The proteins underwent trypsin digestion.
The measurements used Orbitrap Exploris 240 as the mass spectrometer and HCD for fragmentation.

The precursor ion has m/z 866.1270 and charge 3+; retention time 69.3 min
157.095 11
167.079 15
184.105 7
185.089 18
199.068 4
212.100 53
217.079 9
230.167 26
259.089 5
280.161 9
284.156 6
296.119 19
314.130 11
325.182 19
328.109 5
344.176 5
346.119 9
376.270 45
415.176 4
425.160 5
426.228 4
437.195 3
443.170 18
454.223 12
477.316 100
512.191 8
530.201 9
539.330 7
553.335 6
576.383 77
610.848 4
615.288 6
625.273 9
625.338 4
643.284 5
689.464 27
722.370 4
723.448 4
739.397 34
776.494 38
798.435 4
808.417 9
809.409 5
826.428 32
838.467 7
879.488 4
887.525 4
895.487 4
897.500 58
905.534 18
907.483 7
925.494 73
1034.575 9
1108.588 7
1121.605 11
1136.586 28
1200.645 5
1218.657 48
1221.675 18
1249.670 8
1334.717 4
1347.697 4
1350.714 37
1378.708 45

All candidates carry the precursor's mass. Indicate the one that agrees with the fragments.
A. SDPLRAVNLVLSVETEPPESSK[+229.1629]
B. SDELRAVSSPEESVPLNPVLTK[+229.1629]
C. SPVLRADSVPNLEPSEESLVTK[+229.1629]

SPVLRADSVPNLEPSEESLVTK[+229.1629], choice C.

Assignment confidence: firm
Peaks accounted for: [(157.095, "a_2"), (167.079, "b_2-H2O"), (184.105, "internal PN-CO"), (185.089, "b_2"), (199.068, "internal SE-H2O"), (212.100, "internal PN"), (217.079, "internal SE"), (230.167, "tag ion"), (259.089, "internal EE"), (284.156, "b_3"), (296.119, "internal EPS-H2O"), (314.130, "internal EPS"), (325.182, "internal PNL"), (328.109, "internal SEE-H2O"), (346.119, "internal SEE"), (376.270, "y_1"), (443.170, "internal EPSE"), (454.223, "internal PNLE"), (477.316, "y_2"), (530.201, "internal PSEES"), (553.335, "b_5"), (576.383, "y_3"), (625.338, "b_12²⁺"), (643.284, "internal PSEESL"), (689.464, "y_4"), (722.370, "b_7-NH3"), (739.397, "b_7"), (776.494, "y_5"), (798.435, "a_8"), (808.417, "b_8-H2O"), (826.428, "b_8"), (887.525, "y_6-H2O"), (897.500, "a_9"), (905.534, "y_6"), (907.483, "b_9-H2O"), (925.494, "b_9"), (1034.575, "y_7"), (1108.588, "a_11"), (1121.605, "y_8"), (1136.586, "b_11"), (1200.645, "y_9-H2O"), (1218.657, "y_9"), (1221.675, "a_12"), (1249.670, "b_12"), (1347.697, "y_10"), (1350.714, "a_13"), (1378.708, "b_13")]